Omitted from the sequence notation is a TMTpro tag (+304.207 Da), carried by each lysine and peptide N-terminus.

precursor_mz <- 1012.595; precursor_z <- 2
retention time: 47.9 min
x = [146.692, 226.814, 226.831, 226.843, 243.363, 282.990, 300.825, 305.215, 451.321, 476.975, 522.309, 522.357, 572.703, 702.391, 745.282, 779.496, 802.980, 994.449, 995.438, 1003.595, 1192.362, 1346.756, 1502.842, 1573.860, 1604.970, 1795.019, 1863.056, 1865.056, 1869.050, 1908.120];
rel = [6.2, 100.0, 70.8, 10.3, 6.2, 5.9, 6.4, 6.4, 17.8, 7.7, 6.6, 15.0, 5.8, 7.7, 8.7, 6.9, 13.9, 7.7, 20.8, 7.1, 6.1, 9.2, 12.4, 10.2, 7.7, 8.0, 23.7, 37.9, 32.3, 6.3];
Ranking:
1. DKETYTGVAK, high
Theoretical neutral mass: 2023.1771 Da
Intensity explained: 25%
Bond coverage: 7 of 9
Neutral mass: 2023.175 Da
Order taken from the database: K2-E3, T4-Y5
Assigned peaks:
305.215: cleaved tag
451.321: y1
522.309: y7(2+)
522.357: y2
702.391: b7(2+)
779.496: y5
802.980: y9(2+)
1003.595: p-18(2+)
1346.756: b6
1502.842: b8
1573.860: b9
1604.970: y9

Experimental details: Digestion of the proteins employed trypsin. Run on Orbitrap Fusion Lumos.